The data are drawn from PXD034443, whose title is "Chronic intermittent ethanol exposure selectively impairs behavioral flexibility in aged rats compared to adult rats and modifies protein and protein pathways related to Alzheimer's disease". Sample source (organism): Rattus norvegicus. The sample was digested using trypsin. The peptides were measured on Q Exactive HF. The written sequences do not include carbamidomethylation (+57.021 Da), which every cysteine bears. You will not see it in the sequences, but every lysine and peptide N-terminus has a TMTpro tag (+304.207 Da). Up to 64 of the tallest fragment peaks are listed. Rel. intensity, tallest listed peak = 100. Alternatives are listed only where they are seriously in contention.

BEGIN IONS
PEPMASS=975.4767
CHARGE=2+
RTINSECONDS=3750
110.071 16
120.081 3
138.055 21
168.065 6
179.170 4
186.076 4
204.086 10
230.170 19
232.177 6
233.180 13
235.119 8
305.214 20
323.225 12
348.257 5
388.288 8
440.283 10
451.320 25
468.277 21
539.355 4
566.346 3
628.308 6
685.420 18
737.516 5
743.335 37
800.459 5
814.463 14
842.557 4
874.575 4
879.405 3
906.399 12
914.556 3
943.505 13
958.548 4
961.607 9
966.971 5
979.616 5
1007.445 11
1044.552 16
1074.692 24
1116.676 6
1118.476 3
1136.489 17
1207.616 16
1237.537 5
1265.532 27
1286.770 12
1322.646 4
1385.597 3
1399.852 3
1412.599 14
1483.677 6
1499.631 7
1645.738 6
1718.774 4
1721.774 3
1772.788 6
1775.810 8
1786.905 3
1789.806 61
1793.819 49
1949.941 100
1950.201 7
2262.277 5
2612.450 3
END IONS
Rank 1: YCDYTEEFSK
Certainty: high
Modifications: only the fixed ones
Calculated mass: 1948.9374 Da
Intensity explained: 51%
Cleavages seen: 9 of 9
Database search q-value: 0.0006
Protein: Phosphatidylinositol-3,5-bisphosphate 3-phosphatase MTMR6 (Mtmr6, A0A0G2JXT6)
Taxon: Rattus norvegicus
Precursor neutral mass: 1948.939 Da
Order not shown by the fragments: none
Ions assigned:
120.081  Imm-F
305.214  tag ion
440.283  a1
451.320  y1
468.277  b1
628.308  b2
685.420  y3
743.335  b3
814.463  y4
906.399  b4
943.505  y5
966.971  parent-NH3++
1007.445  b5
1044.552  y6
1118.476  b6-H2O
1136.489  b6
1207.616  y7
1237.537  a7
1265.532  b7
1322.646  y8
1412.599  b8
1499.631  b9
1949.941  parent